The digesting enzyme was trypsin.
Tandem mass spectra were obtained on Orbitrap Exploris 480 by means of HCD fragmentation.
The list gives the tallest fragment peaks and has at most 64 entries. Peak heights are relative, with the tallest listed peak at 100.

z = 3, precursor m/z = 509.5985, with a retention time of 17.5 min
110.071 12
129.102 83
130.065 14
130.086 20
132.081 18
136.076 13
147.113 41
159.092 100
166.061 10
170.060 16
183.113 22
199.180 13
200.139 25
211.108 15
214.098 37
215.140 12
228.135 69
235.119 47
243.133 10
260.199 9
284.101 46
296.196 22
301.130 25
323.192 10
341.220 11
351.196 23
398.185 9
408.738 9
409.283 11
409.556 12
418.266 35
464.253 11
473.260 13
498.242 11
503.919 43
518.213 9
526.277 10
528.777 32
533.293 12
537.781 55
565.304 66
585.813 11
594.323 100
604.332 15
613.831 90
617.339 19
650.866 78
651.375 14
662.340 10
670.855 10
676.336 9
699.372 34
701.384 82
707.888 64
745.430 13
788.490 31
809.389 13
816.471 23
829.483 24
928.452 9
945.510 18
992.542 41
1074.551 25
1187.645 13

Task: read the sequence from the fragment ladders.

The neutral mass is 1525.774 Da for the 3+ precursor at m/z 509.5985.

Here is the y series, read from the C-terminus and starting from water plus a proton (19.018):
y1 147.113: +128.095 = K
y2 260.199: +113.086 = L/I
y4 418.266: +158.067 = maybe A + S, or G + T; order not shown
y5 533.293: +115.027 = D
y6 604.332: +71.039 = A
y7 701.384: +97.052 = P
y8 829.483: +128.099 = K
y9 992.542: +163.059 = Y
Delta mass, final y ion to intact peptide (MH+): 534.24 = an unresolved gap

Here is the b series, read from the N-terminus and starting from a proton (1.007):
b2 301.130: +300.123 = maybe H + Y, or N + W; order not shown
b3 398.185: +97.055 = P

From b 398.185, y 992.542 and the neutral mass: 137.06 = H

That gives <gap 300.123>PHYKPAD<gap 158.067>LK; these steps do not settle the rest. L is written for L/I.

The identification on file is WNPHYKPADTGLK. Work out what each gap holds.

Gap 300.123 -> WN (300.122)
Gap 158.067 -> TG (158.069)
Peptide mass: 1525.768 Da (calculated).

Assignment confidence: confident
Labelled peaks:
y1 +K 147.113
y2 +L 260.199
y4 +TG 418.266
y5 +D 533.293
y6 +A 604.332
y7 +P 701.384
y7++ 351.196
y8 +K 829.483
y9 +Y 992.542
y10++ +H 565.304
y11++ +P 613.831
y11+++ 409.556
y12++ +N 670.855
b2 +WN 301.130
b3 +P 398.185
y1-H2O 129.102
y1-NH3 130.086
y12-NH3++ 662.340
b2-NH3 284.101
b4-NH3 518.213
prec-NH3+++ 503.919
PH internal 235.119
PHYK internal 526.277
imm H 110.071
imm Y 136.076
imm W 159.092